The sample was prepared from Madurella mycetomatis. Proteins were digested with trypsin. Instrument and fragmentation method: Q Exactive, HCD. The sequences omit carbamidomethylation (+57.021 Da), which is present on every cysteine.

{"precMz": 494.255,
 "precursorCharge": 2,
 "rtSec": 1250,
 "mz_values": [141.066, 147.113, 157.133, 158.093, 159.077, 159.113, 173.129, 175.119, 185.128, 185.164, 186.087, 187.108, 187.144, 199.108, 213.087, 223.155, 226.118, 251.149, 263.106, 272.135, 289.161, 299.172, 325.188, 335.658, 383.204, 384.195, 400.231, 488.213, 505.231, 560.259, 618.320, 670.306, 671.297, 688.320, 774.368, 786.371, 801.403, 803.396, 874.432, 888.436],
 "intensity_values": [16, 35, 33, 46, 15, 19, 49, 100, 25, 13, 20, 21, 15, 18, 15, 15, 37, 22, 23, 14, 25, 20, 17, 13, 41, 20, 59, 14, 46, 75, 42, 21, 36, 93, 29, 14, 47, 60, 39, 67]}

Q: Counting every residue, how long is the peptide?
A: 8 residues long.

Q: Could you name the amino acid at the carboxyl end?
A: Arginine, written R.

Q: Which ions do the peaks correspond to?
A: y1-NH3 = 158.093, a2 = 159.113, y1 = 175.119, b2 = 187.108, internal PQ = 226.118, y3-NH3 = 383.204, y3 = 400.231, y4 = 560.259, y5-NH3 = 671.297, y5 = 688.320, y6 = 801.403, y7 = 888.436

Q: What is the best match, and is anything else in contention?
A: VSIQCPQR (confidence 0.99)

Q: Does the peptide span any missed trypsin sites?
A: Zero.